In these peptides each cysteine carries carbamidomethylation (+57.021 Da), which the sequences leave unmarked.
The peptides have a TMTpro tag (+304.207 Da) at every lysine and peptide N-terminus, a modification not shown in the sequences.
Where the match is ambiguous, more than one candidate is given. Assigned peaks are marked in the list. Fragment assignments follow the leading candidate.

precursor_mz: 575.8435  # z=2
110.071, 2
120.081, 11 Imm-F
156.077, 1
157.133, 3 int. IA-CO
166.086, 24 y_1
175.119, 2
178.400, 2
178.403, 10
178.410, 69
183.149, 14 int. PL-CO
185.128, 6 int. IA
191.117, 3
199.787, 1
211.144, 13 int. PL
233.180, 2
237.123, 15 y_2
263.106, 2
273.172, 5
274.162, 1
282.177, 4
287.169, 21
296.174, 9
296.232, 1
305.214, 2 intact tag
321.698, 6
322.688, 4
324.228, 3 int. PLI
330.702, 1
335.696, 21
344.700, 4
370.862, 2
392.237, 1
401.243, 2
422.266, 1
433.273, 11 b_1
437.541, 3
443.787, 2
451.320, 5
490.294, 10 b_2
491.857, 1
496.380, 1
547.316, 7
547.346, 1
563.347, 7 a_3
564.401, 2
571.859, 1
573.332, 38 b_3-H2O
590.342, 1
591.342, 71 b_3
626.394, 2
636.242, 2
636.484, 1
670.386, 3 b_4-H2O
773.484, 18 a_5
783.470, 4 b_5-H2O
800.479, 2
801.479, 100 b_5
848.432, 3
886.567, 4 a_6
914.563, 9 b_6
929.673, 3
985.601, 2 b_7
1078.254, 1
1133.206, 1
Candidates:
1. QGTPLIAF (very strong)
Formula: C48[13C]7H88N10[15N]2O14
Calculated mass: 1149.6718 Da
Bonds covered: 6 of 7
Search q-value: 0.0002
Organism: Homo sapiens
Residues the ladder does not order: P4-L5

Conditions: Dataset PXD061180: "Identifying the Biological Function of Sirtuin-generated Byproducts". The material is from Homo sapiens. Recorded for this sample: strain: HCT116; material: cell lysate; extract: soluble fraction after 48-58 °C heat gradient; multiplexed treatments: water control, O-acetyl-ADP-ribose, ADP-ribose, nicotinamide, NAD, AMP (1 mM each). Digestion: trypsin. How were the spectra acquired? On Orbitrap Fusion Lumos, using HCD.